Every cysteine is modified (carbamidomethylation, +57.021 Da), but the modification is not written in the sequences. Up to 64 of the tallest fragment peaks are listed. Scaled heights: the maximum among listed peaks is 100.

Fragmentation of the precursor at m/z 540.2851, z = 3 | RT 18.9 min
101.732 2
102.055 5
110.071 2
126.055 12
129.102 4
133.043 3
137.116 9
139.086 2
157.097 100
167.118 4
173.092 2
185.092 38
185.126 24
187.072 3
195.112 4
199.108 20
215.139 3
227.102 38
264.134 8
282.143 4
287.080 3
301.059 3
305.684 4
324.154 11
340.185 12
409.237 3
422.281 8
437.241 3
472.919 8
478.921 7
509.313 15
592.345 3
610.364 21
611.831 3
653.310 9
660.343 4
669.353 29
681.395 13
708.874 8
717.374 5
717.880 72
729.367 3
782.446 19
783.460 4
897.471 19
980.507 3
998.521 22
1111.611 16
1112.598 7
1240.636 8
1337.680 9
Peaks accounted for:
- 102.055: imm. E
- 157.097: a(2)
- 167.118: internal-PP-CO
- 173.092: internal-TA
- 185.092: b(2)
- 185.126: y(1)
- 195.112: internal-PP
- 199.108: internal-PE-CO
- 215.139: internal-LT
- 227.102: internal-PE
- 264.134: b(3)-H2O
- 282.143: b(3)
- 305.684: y(5)++
- 324.154: internal-PPE
- 340.185: internal-PEL
- 422.281: y(3)
- 437.241: internal-PPEL
- 478.921: y(13)+++
- 509.313: y(4)
- 592.345: y(5)-H2O
- 610.364: y(5)
- 653.310: internal-PPELTD
- 660.343: y(12)-H2O++
- 669.353: y(12)++
- 681.395: y(6)
- 708.874: y(13)-H2O++
- 717.880: y(13)++
- 782.446: y(7)
- 897.471: y(8)
- 980.507: y(9)-H2O
- 998.521: y(9)
- 1111.611: y(10)
- 1240.636: y(11)
- 1337.680: y(12)
Top hit: SPPPELTDTATSTK[Label:13C(6)15N(2)]R[Label:13C(6)15N(4)]
Certainty: near certain
Alternative assignments: none close
Modified residues: a heavy SILAC label on K14 and a heavy SILAC label on R15
Chemical formula: C55[13C]12H113N13[15N]6O26
Calculated monoisotopic mass: 1617.8329 Da
Precursor mass error: +0.4 ppm
Explained intensity: 88%
Bonds covered: 12 of 14
Protein match: Proliferation marker protein Ki-67 (MKI67, P46013)
Protein positions: 2588-2602
Protein's organism: Homo sapiens
Observed mass: 1617.833 Da

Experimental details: Species: Homo sapiens. Digestion of the proteins employed trypsin. The spectra come from Q Exactive, and fragmentation was by HCD.